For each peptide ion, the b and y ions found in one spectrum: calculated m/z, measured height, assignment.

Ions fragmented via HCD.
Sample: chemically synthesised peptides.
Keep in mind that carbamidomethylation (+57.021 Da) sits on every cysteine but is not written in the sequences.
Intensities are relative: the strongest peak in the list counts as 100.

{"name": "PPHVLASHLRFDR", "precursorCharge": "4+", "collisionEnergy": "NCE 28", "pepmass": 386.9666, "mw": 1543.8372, "productMz": [166.589,175.119,195.113,216.124,272.666,281.824,290.146,297.161,308.184,310.835,332.172,334.514,353.703,372.209,422.233,431.240,437.214,450.918,465.749,483.269,501.267,544.324,557.809,607.344,615.361,675.873,702.393], "y": [3,19,1,3,3,3,1,1,1,3,21,2,6,2,9,31,2,27,27,24,100,3,64,45,1,8,1], "ion": ["b3++","y1","b2","b4++","b5++","y6+++","y2","y4++","b6++","y7+++","b3","y8+++","y5++","y9+++","y6++","b4","y3","y11+++","y7++","y12+++","y8++","b5","y9++","y10++","b6","y11++","b7"]}

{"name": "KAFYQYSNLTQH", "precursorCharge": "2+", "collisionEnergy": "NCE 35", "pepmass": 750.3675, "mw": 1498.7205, "productMz": [156.077,200.139,284.135,347.208,385.183,401.200,444.716,498.267,510.271,558.280,608.803,612.310,638.330,699.342,801.393,862.405,888.425,990.464,1002.468,1115.552,1153.527,1216.600,1300.596,1344.658,1371.633], "y": [100,8,11,9,17,3,1,8,8,1,1,5,6,9,5,11,4,4,8,3,3,2,4,1,2], "ion": ["y1","b2","y2","b3","y3","b6++","b7++","y4","b4","b9++","b10++","y5","b5","y6","b6","y7","b7","y8","b8","b9","y9","b10","y10","b11","y11"]}

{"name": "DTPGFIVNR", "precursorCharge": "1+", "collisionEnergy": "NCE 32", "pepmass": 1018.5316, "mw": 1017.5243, "productMz": [175.119,289.162,371.156,388.230,518.225,802.457,903.505], "y": [17,4,5,5,8,16,100], "ion": ["y1","y2","b4","y3","b5","y7","y8"]}

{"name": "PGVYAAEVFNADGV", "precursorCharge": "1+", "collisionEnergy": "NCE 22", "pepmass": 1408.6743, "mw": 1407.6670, "productMz": [417.213,488.250,559.287,622.283,688.330,721.352,787.398,850.394,921.431,934.467,992.468,1048.510,1119.547,1155.532,1234.574,1291.595], "y": [6,9,12,6,50,6,100,8,9,69,7,42,57,10,82,17], "ion": ["b4","b5","b6","y6","b7","y7","b8","y8","y9","b9","y10","b10","b11","y11","b12","b13"]}

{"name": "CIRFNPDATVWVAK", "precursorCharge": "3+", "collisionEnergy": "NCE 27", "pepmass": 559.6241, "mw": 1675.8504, "productMz": [147.113,218.150,317.218,346.171,452.211,487.729,493.769,503.298,538.253,550.790,577.292,602.366,691.334,702.375,703.414,774.451,889.478,903.414,974.451,986.531,1174.567], "y": [13,13,8,20,36,12,34,32,3,2,5,39,100,9,39,51,15,9,3,8,3], "ion": ["y1","y2","y3","b5++","b7++","b8++","y9++","y4","b9++","y10++","b4","y5","b5","y12++","y6","y7","y8","b7","b8","y9","b10"]}

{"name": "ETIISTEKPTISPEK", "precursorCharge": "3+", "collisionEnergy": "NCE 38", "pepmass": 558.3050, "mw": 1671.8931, "productMz": [147.113,187.108,231.098,276.155,373.208,450.263,457.266,460.240,565.309,573.324,608.825,665.367,674.372,771.425,772.432,899.520,1028.562], "y": [71,15,23,24,58,16,11,40,9,9,49,17,23,100,40,15,11], "ion": ["y1","y3++","b2","y2","y3","y8++","b4","y4","y10++","y5","y11++","y12++","y6","y7","y14++","y8","y9"]}

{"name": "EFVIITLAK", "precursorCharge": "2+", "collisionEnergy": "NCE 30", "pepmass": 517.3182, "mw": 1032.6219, "productMz": [147.113,218.150,277.118,329.729,331.234,376.187,432.282,489.271,545.366,658.450,757.518], "y": [24,10,31,9,9,8,44,11,100,86,45], "ion": ["y1","y2","b2","y6++","y3","b3","y4","b4","y5","y6","y7"]}